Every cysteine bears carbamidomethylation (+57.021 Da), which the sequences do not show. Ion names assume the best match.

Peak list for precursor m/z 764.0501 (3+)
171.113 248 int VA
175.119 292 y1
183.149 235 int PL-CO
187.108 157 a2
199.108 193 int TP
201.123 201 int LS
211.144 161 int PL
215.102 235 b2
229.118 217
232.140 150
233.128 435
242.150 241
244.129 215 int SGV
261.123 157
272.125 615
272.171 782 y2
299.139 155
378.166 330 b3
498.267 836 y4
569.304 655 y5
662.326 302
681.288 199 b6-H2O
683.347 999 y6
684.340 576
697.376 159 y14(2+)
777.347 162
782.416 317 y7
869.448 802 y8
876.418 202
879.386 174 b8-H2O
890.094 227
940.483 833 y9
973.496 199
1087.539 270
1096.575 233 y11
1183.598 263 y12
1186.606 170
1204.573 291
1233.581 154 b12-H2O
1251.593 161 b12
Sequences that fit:
- VDYYGTPTPLSGVASVNAPEPR, 99%
Formula: C102H156N26O34; Calculated monoisotopic mass: 2289.1277 Da; Matched intensity: 67%; Cleavages seen: 14 of 21; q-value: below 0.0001; Source protein: Ribosome-recycling factor (frr, Q1D1I2); Position in protein: 42-63; Taxon: Myxococcus xanthus; Order taken from the database: V1-D2, Y4-T8, P9-L10, P19-E20

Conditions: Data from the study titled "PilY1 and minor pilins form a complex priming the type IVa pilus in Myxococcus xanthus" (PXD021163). Source organism: Myxococcus xanthus DK 1622. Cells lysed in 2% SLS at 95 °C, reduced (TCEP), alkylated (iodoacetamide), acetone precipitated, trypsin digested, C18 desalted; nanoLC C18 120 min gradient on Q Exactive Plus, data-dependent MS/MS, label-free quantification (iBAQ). The sample was digested using trypsin.